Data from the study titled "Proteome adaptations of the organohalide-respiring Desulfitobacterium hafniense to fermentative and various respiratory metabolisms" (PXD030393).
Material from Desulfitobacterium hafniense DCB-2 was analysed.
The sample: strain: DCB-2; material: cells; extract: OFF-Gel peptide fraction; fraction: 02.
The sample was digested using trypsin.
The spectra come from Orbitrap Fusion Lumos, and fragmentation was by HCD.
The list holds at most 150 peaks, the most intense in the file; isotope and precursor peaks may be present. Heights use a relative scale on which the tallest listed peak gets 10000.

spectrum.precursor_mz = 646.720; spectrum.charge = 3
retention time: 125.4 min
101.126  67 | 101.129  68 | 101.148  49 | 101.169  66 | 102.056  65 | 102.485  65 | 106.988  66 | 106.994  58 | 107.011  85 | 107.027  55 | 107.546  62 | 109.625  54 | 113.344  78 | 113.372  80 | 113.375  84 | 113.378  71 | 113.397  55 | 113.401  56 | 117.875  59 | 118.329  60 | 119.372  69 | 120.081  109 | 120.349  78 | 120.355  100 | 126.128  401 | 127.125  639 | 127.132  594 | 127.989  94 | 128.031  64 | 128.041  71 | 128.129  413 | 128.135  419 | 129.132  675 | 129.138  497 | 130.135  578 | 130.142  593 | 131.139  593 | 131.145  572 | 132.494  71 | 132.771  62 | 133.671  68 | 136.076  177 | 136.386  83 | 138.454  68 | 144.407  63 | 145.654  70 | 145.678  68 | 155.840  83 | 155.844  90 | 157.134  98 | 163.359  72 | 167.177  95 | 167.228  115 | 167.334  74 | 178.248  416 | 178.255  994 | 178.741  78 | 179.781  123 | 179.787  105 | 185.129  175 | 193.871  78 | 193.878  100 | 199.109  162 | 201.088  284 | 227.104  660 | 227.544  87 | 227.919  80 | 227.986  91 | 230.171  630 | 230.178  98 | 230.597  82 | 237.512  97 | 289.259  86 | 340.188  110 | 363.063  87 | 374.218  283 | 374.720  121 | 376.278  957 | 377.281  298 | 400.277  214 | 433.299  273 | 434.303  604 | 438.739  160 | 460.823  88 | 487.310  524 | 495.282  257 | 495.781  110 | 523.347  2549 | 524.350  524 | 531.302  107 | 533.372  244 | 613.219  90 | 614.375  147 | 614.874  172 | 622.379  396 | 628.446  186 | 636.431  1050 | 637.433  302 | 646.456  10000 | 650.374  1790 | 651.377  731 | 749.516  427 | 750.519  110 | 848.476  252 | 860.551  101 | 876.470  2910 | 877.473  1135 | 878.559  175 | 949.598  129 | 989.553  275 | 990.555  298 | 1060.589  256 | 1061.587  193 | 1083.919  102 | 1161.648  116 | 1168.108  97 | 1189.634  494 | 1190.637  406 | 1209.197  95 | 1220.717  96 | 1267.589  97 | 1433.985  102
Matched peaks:
  102.056 immonium E
  120.081 immonium F
  126.128 tag reporter
  127.125 tag reporter
  127.132 tag reporter
  128.129 tag reporter
  128.135 tag reporter
  129.132 tag reporter
  129.138 tag reporter
  130.135 tag reporter
  130.142 tag reporter
  131.139 tag reporter
  131.145 tag reporter
  136.076 immonium Y
  157.134 LA-CO internal
  185.129 LA internal
  199.109 PE-CO internal
  201.088 AQ(deam) internal
  227.104 PE internal
  230.171 whole tag
  340.188 PEL internal
  376.278 y(1)
  377.281 y(1)+i
  400.277 b(2)
  487.310 b(3)
  523.347 y(2)
  524.350 y(2)+i
  622.379 a(4)
  636.431 y(3)
  637.433 y(3)+i
  650.374 b(4)
  651.377 b(4)+i
  749.516 y(4)
  750.519 y(4)+i
  848.476 a(6)
  876.470 b(6)
  877.473 b(6)+i
  878.559 y(5)
  949.598 y(6)
  989.553 b(7)
  990.555 b(7)+i
  1060.589 b(8)
  1061.587 b(8)+i
  1161.648 a(9)
  1189.634 b(9)
  1190.637 b(9)+i
Proposed peptide: (tmt)-GISYPELAQ(deam)LIFK(tmt) (prob. 0.99)
Modified residues: a TMT 6/10/11-plex tag on the N-terminus, deamidation on Q9 and a TMT 6/10/11-plex tag on K13; Monoisotopic mass: 1937.1279 Da; Share of listed intensity explained: 57%; Bonds covered: 10 of 12; Taxon: Desulfitobacterium hafniense; Precursor neutral mass: 1937.138 Da; Residues whose order the peaks leave open: G1-I2, P5-E6